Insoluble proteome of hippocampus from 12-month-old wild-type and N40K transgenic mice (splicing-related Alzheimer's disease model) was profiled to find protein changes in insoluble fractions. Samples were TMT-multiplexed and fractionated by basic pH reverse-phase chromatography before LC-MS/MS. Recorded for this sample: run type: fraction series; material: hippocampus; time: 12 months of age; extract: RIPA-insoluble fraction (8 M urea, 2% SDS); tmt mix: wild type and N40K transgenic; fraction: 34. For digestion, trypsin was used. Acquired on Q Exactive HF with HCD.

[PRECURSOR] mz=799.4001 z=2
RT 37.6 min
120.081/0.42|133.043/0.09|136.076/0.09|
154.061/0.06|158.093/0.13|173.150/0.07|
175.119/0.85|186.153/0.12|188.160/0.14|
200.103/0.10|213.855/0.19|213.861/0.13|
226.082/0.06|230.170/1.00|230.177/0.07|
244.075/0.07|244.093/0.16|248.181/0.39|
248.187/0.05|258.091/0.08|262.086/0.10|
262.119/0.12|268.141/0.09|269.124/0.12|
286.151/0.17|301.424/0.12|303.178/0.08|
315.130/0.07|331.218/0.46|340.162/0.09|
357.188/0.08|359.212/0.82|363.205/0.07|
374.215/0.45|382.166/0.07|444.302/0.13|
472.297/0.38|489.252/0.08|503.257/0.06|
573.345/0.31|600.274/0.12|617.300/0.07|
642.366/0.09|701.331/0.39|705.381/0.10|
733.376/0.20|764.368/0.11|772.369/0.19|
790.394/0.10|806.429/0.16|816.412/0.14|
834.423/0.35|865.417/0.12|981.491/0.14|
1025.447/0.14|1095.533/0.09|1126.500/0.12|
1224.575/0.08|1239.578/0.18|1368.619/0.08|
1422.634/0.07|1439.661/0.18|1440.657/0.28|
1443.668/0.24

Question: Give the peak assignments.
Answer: {"120.08": "Imm-F", "133.04": "Imm-C(cam)", "158.09": "y1-NH3", "175.12": "y1", "200.10": "internal-AQ", "226.08": "internal-NE-H2O", "230.17": "cleaved tag", "244.08": "internal-TC[Carbamidomethyl]-H2O", "244.09": "internal-NE", "262.09": "internal-TC[Carbamidomethyl]", "262.12": "internal-FN", "286.15": "y2-NH3", "303.18": "y2", "315.13": "internal-NEA", "331.22": "a1", "357.19": "y3-NH3", "359.21": "b1", "374.22": "y3", "444.30": "a2", "472.30": "b2", "503.26": "y4", "573.35": "b3", "600.27": "y5-NH3", "617.30": "y5", "705.38": "a4", "733.38": "b4", "764.37": "y6", "790.39": "p-H2O 2+", "806.43": "a5", "816.41": "b5-H2O", "834.42": "b5", "865.42": "y7", "981.49": "b6", "1025.45": "y8", "1095.53": "b7", "1126.50": "y9", "1224.58": "b8", "1239.58": "y10"}

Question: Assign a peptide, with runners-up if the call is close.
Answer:
#1 [TMT6plex]-ELTC[Carbamidomethyl]TFNEAQR - 0.99

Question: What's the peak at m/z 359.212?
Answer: Peak at m/z 359.212, assigned b1: the first residue (E), charge 1+.